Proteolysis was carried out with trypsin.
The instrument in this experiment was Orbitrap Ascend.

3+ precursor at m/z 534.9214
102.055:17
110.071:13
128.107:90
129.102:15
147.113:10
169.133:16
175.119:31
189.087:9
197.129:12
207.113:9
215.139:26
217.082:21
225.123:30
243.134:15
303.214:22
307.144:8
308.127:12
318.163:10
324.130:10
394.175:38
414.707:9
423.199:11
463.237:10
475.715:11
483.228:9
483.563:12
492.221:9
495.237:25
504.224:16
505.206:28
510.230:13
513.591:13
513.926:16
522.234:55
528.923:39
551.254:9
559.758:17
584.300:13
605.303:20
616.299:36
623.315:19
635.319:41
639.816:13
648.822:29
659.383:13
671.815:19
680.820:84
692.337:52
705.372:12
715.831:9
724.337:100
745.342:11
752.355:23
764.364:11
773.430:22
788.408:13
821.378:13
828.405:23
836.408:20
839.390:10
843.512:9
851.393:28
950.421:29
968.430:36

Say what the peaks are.
y1 +K	147.113
y2 +C(+57.02)	307.144
y3 +S	394.175
y4 +Q	522.234
y5 +I	635.319
y5(2+)	318.163
y6 +E	764.364
y7 +S	851.393
b3 +GEH	324.130
b4 +V	423.199
b5 +S	510.230
b6 +I	623.315
b7 +E	752.355
b8 +S	839.390
b9 +E	968.430
y1-H2O	129.102
y4-H2O	504.224
y4-NH3	505.206
b5-H2O	492.221
b8-H2O	821.378
b9-H2O	950.421
b9-H2O(2+)	475.715
E immonium	102.055
H immonium	110.071

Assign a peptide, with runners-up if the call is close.
GEHVSIESEIQSC(+57.02)K
P(correct): 0.99
Lower-ranked matches: n/a

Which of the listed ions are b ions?
b3, b4, b5, b6, b7, b8 and b9.